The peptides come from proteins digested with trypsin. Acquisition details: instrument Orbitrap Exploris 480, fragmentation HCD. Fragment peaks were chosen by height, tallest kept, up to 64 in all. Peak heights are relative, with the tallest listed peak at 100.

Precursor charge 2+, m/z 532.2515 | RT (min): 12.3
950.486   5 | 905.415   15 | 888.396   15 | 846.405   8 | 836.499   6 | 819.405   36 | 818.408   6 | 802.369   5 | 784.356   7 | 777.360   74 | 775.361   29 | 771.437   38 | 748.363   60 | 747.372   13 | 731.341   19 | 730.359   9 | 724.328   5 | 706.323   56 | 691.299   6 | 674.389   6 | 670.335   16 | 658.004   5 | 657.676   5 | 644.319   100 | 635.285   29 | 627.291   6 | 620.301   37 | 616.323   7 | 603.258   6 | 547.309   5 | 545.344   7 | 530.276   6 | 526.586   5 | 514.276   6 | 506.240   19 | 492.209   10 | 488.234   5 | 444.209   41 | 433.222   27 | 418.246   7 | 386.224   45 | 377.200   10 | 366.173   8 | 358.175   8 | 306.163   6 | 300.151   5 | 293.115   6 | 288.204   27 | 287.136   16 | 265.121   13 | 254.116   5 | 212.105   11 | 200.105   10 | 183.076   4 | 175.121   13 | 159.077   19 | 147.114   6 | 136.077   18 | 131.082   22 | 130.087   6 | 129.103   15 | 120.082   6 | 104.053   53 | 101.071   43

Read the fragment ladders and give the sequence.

The uncharged mass of the precursor at m/z 532.2515 (2+) is 1062.488 Da.

The y-ion series, read from the C-terminus, with a start of 19.018 (water plus a proton):
y1 175.121: +156.103 = R
y2 306.163: +131.042 = M
y3 377.200: +71.037 = A
y4 506.240: +129.040 = E
y5 635.285: +129.045 = E
y6 706.323: +71.038 = A
y7 777.360: +71.037 = A
y8 905.415: +128.055 = Q
Between the last y ion and the whole peptide (MH+): 158.08 = a gap (could be A + S, or G + T, in either order)

b series, read from the N-terminus, starting from a proton (1.007):
b2 159.077: +158.070 = a gap (could be A + S, or G + T, in either order)
b3 287.136: +128.059 = Q
b4 358.175: +71.039 = A

Combined: <158.070>QAAEEAMR. These steps give only the mass of each gap.

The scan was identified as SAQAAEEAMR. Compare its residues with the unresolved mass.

- SA: calculated 158.069, observed 158.070
The peptide's calculated mass is 1062.476 Da.

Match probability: 99%
Identified fragments:
101.071 → imm. Q
104.053 → imm. M
131.082 → a2
159.077 → b2
175.121 → y1
287.136 → b3
306.163 → y2
358.175 → b4
377.200 → y3
444.209 → y8-H2O 2+
488.234 → y4-H2O
506.240 → y4
635.285 → y5
706.323 → y6
777.360 → y7
888.396 → y8-NH3
905.415 → y8
Probable co-eluting peptide: RFEPNMAQSDRDK (3+, m/z 531.92): y1 147.114, y3 418.246, b3 433.222, b4 530.276, y5 620.301, b5 644.319, y6 748.363, b6 775.361, y7 819.405